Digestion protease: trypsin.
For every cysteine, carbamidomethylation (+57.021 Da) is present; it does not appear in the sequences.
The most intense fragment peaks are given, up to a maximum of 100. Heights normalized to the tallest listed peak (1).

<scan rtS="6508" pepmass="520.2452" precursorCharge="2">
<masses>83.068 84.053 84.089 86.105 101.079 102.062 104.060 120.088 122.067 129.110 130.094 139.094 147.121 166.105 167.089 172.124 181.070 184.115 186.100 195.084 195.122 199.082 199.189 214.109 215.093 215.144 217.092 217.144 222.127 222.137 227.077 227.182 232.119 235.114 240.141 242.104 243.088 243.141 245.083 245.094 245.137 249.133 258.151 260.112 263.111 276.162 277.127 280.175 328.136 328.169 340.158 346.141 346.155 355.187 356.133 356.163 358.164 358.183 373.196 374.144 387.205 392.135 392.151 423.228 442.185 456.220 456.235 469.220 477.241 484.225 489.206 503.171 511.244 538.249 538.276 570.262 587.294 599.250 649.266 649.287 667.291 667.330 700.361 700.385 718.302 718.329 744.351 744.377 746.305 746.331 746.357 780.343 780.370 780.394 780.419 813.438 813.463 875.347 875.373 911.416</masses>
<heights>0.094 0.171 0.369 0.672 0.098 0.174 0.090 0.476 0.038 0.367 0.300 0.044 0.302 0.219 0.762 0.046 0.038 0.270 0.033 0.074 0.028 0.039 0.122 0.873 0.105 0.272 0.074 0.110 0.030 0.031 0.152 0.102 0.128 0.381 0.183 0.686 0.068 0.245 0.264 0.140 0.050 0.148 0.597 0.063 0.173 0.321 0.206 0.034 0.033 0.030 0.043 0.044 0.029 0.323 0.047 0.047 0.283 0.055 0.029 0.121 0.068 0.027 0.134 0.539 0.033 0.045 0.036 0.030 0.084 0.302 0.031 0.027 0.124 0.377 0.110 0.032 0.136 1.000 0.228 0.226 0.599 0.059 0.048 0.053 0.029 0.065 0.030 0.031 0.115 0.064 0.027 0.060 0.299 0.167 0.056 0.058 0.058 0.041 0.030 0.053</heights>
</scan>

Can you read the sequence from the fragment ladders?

A neutral mass of 1038.476 Da follows from the precursor at m/z 520.2452 with charge 2+.

y ladder, starting at 19.018 for water plus a proton, read from the C-terminus:
y 423.228: +404.210 = a stretch of undetermined residues
y 538.249: +115.021 = D
y 667.291: +129.042 = E
y 780.370: +113.079 = L/I
y 911.416: +131.046 = M
What is left from the last y ion to MH+: 128.07 = Q

Together the steps give QMLED{404.210}, with each open stretch written as its mass. I and L are not distinguished.

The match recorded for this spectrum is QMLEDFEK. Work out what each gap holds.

FEK accounts for the 404.210 gap (calc. 404.206).
Peptide mass: 1038.469 Da (calculated).

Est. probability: 98%
What each peak is:
  356.163 b3-NH3+
  373.196 b3+
  423.228 y3+
  456.220 y7++
  484.225 b4-H2O+
  511.244 precursor-H2O++
  538.249 y4+
  599.250 b5-H2O+
  649.287 y5-H2O+
  667.291 y5+
  746.331 b6-H2O+
  780.370 y6+
  875.373 b7-H2O+
  911.416 y7+